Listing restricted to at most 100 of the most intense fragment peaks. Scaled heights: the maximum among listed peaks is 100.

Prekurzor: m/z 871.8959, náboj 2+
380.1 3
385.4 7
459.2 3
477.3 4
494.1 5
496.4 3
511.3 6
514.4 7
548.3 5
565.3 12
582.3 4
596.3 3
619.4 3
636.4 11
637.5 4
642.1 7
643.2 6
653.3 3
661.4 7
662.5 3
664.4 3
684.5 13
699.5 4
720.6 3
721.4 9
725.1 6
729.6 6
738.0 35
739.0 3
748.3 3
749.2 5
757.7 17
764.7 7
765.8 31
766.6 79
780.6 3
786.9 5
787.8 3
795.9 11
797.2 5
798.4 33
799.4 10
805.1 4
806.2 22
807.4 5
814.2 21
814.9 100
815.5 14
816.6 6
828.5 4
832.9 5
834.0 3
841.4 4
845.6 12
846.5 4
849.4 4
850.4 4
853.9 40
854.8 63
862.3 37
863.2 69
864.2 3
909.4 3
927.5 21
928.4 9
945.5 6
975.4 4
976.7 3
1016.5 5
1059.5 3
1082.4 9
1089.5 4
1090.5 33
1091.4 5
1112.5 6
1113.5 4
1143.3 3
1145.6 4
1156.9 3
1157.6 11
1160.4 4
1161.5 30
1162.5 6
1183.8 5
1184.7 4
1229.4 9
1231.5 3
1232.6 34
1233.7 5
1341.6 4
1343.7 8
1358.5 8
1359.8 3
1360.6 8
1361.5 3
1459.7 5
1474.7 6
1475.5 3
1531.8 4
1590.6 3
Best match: NPGNQAAYEHFETMK[+6.0201]
ID confidence: almost certain, 99%
Molecular formula: C69[13C]6H109N21O25S; Monoisotopic mass: 1741.7825 Da; Bonds covered: 14 of 14; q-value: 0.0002; Protein match: Vinculin (Vcl, Q64727); Location: 685-699; Organism: Mus musculus; Residues the ladder does not order: none
Peak assignments:
- y3, 385.4
- b5-NH3, 494.1
- b5, 511.3
- b6-NH3, 565.3
- b6, 582.3
- b7-NH3, 636.4
- b7-NH3 isotope, 637.5
- b7, 653.3
- y5, 661.4
- y5 isotope, 662.5
- b13-H2O 2+, 721.4
- y12 2+, 738.0
- y13 2+, 766.6
- b14 2+, 795.9
- y6, 798.4
- y6 isotope, 799.4
- y14 2+, 814.9
- precursor-H2O 2+, 863.2
- y7-H2O, 909.4
- y7, 927.5
- y7 isotope, 928.4
- b9, 945.5
- b10, 1082.4
- y8, 1090.5
- y8 isotope, 1091.4
- y9, 1161.5
- y9 isotope, 1162.5
- b11, 1229.4
- y10, 1232.6
- y10 isotope, 1233.7
- b12-NH3, 1341.6
- y11-NH3, 1343.7
- b12, 1358.5
- y11, 1360.6
- y11 isotope, 1361.5
- b13, 1459.7
- y12, 1474.7
- b14, 1590.6

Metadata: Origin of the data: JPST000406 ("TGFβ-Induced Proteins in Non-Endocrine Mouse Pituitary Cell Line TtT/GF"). The sample is from Mus musculus. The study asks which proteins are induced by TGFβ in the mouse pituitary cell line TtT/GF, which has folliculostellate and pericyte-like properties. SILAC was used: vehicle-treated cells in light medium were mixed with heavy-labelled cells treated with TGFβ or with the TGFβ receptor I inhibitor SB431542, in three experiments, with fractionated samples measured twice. Sample details: strain: TtT/GF; material: cultured cells; silac mix: vehicle (light) and TGFβ (heavy); fraction: fraction 8. The proteins had been digested by trypsin. Source instrument: LTQ Orbitrap. Fragments were measured at unit resolution, so match them within 0.5 m/z.